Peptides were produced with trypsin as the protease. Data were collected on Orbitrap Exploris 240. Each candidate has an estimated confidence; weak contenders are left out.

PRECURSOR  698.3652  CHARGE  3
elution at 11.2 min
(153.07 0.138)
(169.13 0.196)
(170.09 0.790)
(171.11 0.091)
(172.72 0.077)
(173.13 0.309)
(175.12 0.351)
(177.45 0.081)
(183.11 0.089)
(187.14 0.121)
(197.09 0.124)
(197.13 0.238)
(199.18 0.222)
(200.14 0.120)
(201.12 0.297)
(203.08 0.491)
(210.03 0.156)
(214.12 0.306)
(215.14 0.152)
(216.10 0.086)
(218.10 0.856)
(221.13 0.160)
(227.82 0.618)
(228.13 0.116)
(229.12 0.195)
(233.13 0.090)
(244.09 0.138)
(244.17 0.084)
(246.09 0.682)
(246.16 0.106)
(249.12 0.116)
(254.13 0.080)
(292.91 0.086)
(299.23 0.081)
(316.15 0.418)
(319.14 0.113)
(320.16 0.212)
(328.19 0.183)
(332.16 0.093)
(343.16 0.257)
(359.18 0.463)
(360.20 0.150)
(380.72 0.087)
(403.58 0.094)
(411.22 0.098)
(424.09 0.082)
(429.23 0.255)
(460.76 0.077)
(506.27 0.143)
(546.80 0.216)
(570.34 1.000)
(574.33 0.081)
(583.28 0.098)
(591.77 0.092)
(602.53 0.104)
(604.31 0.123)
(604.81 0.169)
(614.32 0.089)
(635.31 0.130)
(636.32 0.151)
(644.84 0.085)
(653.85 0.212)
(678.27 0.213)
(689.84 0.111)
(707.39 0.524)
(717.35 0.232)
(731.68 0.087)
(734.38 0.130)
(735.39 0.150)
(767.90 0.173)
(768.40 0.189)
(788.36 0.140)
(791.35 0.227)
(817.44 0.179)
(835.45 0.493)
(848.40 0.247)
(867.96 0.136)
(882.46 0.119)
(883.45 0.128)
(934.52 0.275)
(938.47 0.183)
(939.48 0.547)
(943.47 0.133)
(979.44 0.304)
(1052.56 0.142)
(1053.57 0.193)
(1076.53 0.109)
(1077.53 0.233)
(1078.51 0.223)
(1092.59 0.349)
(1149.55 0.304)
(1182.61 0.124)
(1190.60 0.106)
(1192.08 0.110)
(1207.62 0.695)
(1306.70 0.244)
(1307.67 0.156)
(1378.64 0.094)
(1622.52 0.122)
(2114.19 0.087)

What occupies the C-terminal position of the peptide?
Residue: arginine (R).

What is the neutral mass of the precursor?
2092.074 Da, calculated as (m/z − 1.00728) × 3.

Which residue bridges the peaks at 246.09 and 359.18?
The gap equals 113.09 and corresponds to leucine or isoleucine (L/I), which has a residue mass of 113.08.

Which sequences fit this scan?
NMITVDLVDGTVQHPINAR (very strong, 99%)

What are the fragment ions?
570.34  y5
218.10  a2
1207.62  y11
246.09  b2
707.39  y6
835.45  y7
359.18  b3
316.15  int. TVD
175.12  y1
1092.59  y10
934.52  y8
429.23  int. ITVD
1306.70  y12
546.80  y10^2
653.85  y12^2
768.40  y14^2 13C
328.19  int. VDL
817.44  y15^2
767.90  y14^2
604.81  y11^2 13C
360.20  y3
867.96  y16^2
604.31  y11^2
1190.60  y11-NH3
246.16  y2
644.84  y12-H2O^2

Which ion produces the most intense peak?
m/z 570.34 corresponds to y5, i.e. the last 5 residues (PINAR), charge 1+.

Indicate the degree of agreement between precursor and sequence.
The calculated m/z equals 698.3651; accordingly, the error equals +0.1 ppm.

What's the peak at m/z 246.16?
The signal at m/z 246.16 corresponds to y2, namely the last 2 residues (AR), charge 1+.